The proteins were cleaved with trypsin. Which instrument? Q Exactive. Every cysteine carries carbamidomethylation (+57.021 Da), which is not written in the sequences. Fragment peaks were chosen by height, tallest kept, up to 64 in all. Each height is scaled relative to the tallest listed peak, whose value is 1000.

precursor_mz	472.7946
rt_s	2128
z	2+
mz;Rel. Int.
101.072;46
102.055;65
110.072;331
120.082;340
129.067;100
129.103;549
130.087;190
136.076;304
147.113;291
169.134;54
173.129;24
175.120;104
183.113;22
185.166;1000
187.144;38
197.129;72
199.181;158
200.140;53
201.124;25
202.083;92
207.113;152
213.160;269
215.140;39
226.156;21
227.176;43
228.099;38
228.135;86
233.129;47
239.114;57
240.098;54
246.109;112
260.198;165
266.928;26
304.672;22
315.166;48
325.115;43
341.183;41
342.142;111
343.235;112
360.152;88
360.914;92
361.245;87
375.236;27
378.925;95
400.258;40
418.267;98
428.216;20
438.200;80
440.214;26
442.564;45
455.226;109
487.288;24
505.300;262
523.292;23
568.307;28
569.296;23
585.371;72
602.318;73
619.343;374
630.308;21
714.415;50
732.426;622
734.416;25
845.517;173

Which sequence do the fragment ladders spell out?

The precursor sits at m/z 472.7946 with charge 2+, so the neutral mass is 943.575 Da.

y series (read from the C-terminus; start 19.018, water plus a proton):
y1 147.113: +128.095 = K
y2 260.198: +113.085 = L/I
y3 361.245: +101.047 = T
y4 418.267: +57.022 = G
y5 505.300: +87.033 = S
y6 619.343: +114.043 = N
y7 732.426: +113.083 = L/I
y8 845.517: +113.091 = L/I
How far from the last y ion to MH+? 99.06 = V

VLLNSGTLK is the matched peptide, and its calculated mass is 943.570 Da. These steps cannot tell L from I.

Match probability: 99%
Peak assignments: y1 at 147.113; y2 at 260.198; y3 at 361.245; y4 at 418.267; y5 at 505.300; y6 at 619.343; y7 at 732.426; y8 at 845.517; b2 at 213.160; y1-H2O at 129.103; y1-NH3 at 130.087; y3-H2O at 343.235; y4-H2O at 400.258; y4-NH3^2 at 201.124; y5-H2O at 487.288; y6-NH3 at 602.318; y7-H2O at 714.415; a2 at 185.166; internal-TL-CO at 187.144; internal-TL-H2O at 197.129; internal-LL-CO at 199.181; internal-LN-CO at 200.140; internal-NS at 202.083; internal-TL at 215.140; internal-LL at 227.176; internal-SGT-H2O at 228.099; internal-LN at 228.135; internal-SGT at 246.109; internal-LNS at 315.166; internal-NSGT at 360.152